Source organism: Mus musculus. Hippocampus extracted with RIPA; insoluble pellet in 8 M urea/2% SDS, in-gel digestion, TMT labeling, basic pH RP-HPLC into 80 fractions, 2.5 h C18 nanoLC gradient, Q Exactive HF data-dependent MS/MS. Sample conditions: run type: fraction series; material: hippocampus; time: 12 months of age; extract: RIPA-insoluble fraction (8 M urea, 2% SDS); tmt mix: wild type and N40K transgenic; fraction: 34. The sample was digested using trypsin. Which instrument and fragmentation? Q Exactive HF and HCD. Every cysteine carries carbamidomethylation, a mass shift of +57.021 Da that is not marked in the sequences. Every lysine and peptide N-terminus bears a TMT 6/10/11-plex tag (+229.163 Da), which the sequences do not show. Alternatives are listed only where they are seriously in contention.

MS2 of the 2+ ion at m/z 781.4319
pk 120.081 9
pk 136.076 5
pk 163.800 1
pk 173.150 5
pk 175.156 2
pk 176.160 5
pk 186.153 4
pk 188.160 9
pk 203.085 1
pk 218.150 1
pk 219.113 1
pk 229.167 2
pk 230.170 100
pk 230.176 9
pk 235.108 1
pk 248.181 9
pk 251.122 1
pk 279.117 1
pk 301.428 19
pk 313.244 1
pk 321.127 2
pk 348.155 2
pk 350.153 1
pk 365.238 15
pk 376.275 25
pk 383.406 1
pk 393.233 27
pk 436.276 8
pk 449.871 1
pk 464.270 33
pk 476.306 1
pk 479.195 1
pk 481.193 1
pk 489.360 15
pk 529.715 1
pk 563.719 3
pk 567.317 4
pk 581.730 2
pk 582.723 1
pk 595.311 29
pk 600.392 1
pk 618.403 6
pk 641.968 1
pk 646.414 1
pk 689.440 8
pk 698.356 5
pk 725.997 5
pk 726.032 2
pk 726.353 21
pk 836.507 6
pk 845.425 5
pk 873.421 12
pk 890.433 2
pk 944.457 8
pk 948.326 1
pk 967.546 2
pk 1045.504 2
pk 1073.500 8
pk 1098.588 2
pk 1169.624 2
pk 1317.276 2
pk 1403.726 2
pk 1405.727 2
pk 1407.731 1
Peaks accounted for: 120.081 (imm. F); 136.076 (imm. Y); 203.085 (int. AM); 219.113 (int. FA); 230.170 (intact tag); 251.122 (int. MF-CO); 279.117 (int. MF); 348.155 (int. FAE); 350.153 (int. MFA); 365.238 (a1+); 376.275 (y1+); 393.233 (b1+); 436.276 (a2+); 464.270 (b2+); 479.195 (int. MFAE); 481.193 (int. AMMF); 489.360 (y2+); 567.317 (a3+); 595.311 (b3+); 600.392 (y3-H2O+); 618.403 (y3+); 689.440 (y4+); 698.356 (a4+); 726.353 (b4+); 836.507 (y5+); 845.425 (a5+); 873.421 (b5+); 944.457 (b6+); 967.546 (y6+); 1045.504 (a7+); 1073.500 (b7+); 1098.588 (y7+); 1169.624 (y8+)
Best match: YAMMFAELK [very high, 99%]
Molecular formula: C67[13C]8H118N12[15N]2O17S2 | Monoisotopic mass: 1560.8450 Da | Precursor error: +2.7 ppm | Share of listed intensity explained: 78% | Protein: E3 ubiquitin-protein ligase HUWE1 (Huwe1, Q7TMY8) | Location: 1791-1799 | Stretches of unproven order: none